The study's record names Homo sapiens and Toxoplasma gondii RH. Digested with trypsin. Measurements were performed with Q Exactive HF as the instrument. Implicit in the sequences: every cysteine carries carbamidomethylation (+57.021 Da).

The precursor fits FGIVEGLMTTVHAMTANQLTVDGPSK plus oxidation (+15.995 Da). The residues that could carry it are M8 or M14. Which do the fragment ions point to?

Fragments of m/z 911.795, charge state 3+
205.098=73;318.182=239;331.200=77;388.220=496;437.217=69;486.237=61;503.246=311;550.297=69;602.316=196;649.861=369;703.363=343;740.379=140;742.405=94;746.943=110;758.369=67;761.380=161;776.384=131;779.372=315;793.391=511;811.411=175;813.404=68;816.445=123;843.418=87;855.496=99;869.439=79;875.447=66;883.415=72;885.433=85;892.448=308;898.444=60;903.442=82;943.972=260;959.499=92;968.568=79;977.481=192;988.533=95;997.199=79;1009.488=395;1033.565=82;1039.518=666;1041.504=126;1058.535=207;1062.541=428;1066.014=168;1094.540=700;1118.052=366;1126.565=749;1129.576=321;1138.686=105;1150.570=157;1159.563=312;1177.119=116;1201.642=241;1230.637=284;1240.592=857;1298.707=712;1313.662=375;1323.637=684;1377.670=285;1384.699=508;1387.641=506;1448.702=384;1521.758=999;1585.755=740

The site turns out to be M14: FGIVEGLMTTVHAM[Oxidation]TANQLTVDGPSK. The modification must be on M14, not on M8, to fit y15++ at 793.391, y14+ at 1448.702 and y15+ at 1585.755.

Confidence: high
What each peak is: 205.098 is b2+ | 318.182 is b3+ | 331.200 is y3+ | 388.220 is y4+ | 503.246 is y5+ | 602.316 is y6+ | 703.363 is y7+ | 793.391 is y15++ | 816.445 is y8+ | 943.972 is y18++ | 1009.488 is y19++ | 1058.535 is y10+ | 1062.541 is y21-CH4SO++ | 1066.014 is y20++ | 1094.540 is y21++ | 1129.576 is y11+ | 1230.637 is y12+ | 1377.670 is y13+ | 1448.702 is y14+ | 1521.758 is y15-CH4SO+ | 1585.755 is y15+